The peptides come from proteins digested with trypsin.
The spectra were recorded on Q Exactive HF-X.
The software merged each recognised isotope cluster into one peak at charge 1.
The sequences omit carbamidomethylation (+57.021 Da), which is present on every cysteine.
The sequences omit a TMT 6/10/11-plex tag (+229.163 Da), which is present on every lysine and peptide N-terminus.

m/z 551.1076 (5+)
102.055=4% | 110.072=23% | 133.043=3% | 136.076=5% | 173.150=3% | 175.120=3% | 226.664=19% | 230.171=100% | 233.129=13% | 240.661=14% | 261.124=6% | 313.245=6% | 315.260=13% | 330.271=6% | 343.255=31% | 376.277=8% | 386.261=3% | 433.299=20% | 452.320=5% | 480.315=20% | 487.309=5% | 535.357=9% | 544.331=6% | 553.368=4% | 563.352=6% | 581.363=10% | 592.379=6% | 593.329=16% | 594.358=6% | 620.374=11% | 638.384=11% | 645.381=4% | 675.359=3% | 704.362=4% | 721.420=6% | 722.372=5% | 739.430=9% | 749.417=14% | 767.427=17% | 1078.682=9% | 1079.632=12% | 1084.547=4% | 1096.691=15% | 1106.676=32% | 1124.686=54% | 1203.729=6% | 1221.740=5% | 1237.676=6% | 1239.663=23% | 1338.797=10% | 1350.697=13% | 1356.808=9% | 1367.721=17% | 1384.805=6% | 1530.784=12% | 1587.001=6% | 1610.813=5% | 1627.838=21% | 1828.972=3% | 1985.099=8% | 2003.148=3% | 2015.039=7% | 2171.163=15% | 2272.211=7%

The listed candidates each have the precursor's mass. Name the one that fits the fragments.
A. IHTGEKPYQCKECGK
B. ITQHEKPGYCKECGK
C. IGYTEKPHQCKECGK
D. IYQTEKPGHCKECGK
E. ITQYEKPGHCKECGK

IHTGEKPYQCKECGK, choice A. Ion matches (b and y): 21 for A, 7 for B, 9 for C, 10 for D and 9 for E.

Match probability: 99%
Fragment annotation:
m/z 102.055: imm(E)
m/z 110.072: imm(H)
m/z 133.043: imm(C(cam))
m/z 136.076: imm(Y)
m/z 230.171: cleaved tag
m/z 233.129: internal PY-CO
m/z 240.661: b2++
m/z 261.124: internal PY
m/z 315.260: a1
m/z 343.255: b1
m/z 376.277: y1
m/z 433.299: y2
m/z 452.320: a2
m/z 480.315: b2
m/z 487.309: internal EK
m/z 544.331: internal GEK
m/z 553.368: a3
m/z 563.352: b3-H2O
m/z 581.363: b3
m/z 593.329: y3
m/z 620.374: b4-H2O
m/z 638.384: b4
m/z 645.381: internal TGEK
m/z 675.359: y7-H2O++
m/z 704.362: y4-H2O
m/z 722.372: y4
m/z 739.430: a5
m/z 749.417: b5-H2O
m/z 767.427: b5
m/z 1079.632: y5
m/z 1096.691: a6
m/z 1106.676: b6-H2O
m/z 1124.686: b6
m/z 1203.729: b7-H2O
m/z 1221.740: b7
m/z 1239.663: y6
m/z 1350.697: y7-NH3
m/z 1356.808: a8
m/z 1367.721: y7
m/z 1384.805: b8
m/z 1530.784: y8
m/z 1610.813: y9-NH3
m/z 1627.838: y9
m/z 1985.099: y10
m/z 2171.163: y12
m/z 2272.211: y13